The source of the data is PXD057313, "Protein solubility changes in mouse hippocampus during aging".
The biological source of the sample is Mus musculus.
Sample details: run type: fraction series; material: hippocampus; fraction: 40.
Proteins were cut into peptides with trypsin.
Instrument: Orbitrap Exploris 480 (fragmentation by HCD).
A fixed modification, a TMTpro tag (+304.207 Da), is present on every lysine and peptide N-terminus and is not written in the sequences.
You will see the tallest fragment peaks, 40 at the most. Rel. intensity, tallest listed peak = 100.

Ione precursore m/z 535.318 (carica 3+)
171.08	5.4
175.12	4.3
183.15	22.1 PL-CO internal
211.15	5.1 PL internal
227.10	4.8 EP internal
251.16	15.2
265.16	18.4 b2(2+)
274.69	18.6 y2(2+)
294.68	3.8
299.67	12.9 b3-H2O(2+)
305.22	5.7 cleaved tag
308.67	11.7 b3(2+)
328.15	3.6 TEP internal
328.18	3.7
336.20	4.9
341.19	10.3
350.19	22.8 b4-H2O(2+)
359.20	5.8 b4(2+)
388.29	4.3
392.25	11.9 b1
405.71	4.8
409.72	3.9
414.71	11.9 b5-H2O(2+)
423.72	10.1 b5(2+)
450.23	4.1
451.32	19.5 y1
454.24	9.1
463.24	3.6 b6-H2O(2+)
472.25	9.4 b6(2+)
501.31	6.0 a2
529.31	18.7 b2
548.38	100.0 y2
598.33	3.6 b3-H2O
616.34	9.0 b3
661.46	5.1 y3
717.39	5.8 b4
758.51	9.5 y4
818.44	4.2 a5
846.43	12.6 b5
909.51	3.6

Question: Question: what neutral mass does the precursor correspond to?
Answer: 1602.932 Da; that is (m/z − 1.00728) times 3.

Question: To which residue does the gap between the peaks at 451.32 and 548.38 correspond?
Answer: Between the peaks lies a gap of 97.06, matching proline (P), for which the residue mass is 97.05.

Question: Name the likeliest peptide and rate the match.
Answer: SHSTEPLPK
Conf.: high

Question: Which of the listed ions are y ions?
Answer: y1, y2, y3 and y4.

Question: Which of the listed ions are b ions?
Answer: b1, b2, b3, b4, b5 and b6.